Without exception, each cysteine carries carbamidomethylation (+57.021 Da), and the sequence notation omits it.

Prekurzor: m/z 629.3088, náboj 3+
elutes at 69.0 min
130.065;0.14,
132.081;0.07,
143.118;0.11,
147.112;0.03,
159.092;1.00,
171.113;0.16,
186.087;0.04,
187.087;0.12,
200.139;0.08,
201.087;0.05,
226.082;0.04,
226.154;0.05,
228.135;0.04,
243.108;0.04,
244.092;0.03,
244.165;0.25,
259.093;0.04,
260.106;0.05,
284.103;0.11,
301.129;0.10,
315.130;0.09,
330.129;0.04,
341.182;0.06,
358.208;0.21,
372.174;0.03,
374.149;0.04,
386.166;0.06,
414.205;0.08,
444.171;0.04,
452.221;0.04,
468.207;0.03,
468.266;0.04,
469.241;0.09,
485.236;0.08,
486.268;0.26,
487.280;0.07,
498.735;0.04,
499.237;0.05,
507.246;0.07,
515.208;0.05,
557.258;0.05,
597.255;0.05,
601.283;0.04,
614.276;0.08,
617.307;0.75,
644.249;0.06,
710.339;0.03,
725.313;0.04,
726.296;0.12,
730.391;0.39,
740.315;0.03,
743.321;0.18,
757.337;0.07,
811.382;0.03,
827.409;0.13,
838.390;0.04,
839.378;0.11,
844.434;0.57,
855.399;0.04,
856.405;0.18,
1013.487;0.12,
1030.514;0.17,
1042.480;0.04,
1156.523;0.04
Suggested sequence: VAENAEELWNLMQNPK - 0.99
Mass error: +0.3 ppm; Intensity explained: 84%; Cleavages seen: 12 of 15; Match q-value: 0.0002; From protein: Ferredoxin--NADP reductase (petH, Q55318); Measured neutral mass: 1884.905 Da; Order taken from the database: V1-A2, E3-A5
Peak annotations: 159.092 = imm. W | 617.307 = y5 | 844.434 = y7 | 730.391 = y6 | 486.268 = y4 | 244.165 = y2 | 358.208 = y3 | 743.321 = b7 | 856.405 = b8 | 1030.514 = y8 | 171.113 = b2 | 827.409 = y7-NH3 | 1013.487 = y8-NH3 | 726.296 = b7-NH3 | 143.118 = a2 | 839.378 = b8-NH3 | 301.129 = internal WN | 469.241 = y4-NH3 | 315.130 = internal AEN | 200.139 = internal NL-CO | 485.236 = b5 | 614.276 = b6 | 507.246 = y8-NH3^2 | 341.182 = y3-NH3 | 386.166 = internal AENA | 201.087 = internal AE | 597.255 = b6-NH3 | 226.154 = y2-H2O | 260.106 = internal MQ | 243.108 = internal QN | 1156.523 = b10 | 1042.480 = b9 | 259.093 = internal EE | 228.135 = internal NL | 374.149 = internal MQN | 444.171 = internal ENAE | 226.082 = internal EN-H2O | 330.129 = internal AEE | 838.390 = b8-H2O | 725.313 = b7-H2O | 186.087 = internal NA | 372.174 = internal EEL | 244.092 = internal EN | 468.207 = b5-NH3 | 147.112 = y1

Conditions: The analysed material came from Synechocystis sp. PCC 6803 substr. GT-S. Sample details: treatment: BS3 chemical cross-linking. Cleaved with trypsin. Spectrometer: Q Exactive HF.